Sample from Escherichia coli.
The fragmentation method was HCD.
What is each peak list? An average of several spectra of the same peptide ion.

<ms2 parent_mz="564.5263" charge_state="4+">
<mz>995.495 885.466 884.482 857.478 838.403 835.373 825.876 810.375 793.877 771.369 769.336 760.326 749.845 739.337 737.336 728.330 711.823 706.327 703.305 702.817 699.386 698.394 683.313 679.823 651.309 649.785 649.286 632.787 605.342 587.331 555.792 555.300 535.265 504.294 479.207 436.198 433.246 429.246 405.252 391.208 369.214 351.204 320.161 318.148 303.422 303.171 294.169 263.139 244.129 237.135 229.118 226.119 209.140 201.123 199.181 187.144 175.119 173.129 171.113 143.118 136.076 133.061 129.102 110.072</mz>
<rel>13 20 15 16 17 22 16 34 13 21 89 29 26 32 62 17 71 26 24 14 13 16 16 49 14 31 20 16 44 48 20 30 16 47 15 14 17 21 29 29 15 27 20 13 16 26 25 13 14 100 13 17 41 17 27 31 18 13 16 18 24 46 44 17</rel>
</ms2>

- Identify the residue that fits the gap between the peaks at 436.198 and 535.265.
  A residue mass of 99.068, that of valine (V), matches the observed gap of 99.067.

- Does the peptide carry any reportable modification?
  Yes, as follows: deamidation on N14 and oxidation on M20.

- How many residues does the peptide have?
  Number of residues: 21.

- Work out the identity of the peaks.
  imm(H) (110.072), int GI-CO (143.118), int GI (171.113), y1 (175.119), int LD-CO (201.123), a2 (209.140), int LD (229.118), b2 (237.135), b6-H2O²⁺ (294.169), b6²⁺ (303.171), int PGIT (369.214), b4 (391.208), y3 (436.198), b5 (504.294), y4 (535.265), b6-H2O (587.331), b6 (605.342), y11²⁺ (632.787), y12-CH4SO²⁺ (651.309), y13-CH4SO²⁺ (679.823), y12²⁺ (683.313), y13-H2O²⁺ (702.817), y13-NH3²⁺ (703.305), y13²⁺ (711.823), y14-CH4SO²⁺ (737.336), y14²⁺ (769.336), y7-CH4SO (771.369), y15-CH4SO²⁺ (793.877), y15²⁺ (825.876), y7 (835.373)

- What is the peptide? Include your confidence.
  HVPGITLDGTGRTN[Deamidated]GQDVNM[Oxidation]R 99%

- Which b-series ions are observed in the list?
  b2, b4, b5 and b6.

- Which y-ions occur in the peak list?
  y1, y3, y4, y7, y11, y12, y13, y14 and y15.

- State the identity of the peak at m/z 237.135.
  At m/z 237.135 the ion is b2, which denotes the first 2 residues (HV), charge 1+.

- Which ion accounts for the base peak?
  That's b2 at m/z 237.135, in other words the first 2 residues (HV), charge 1+.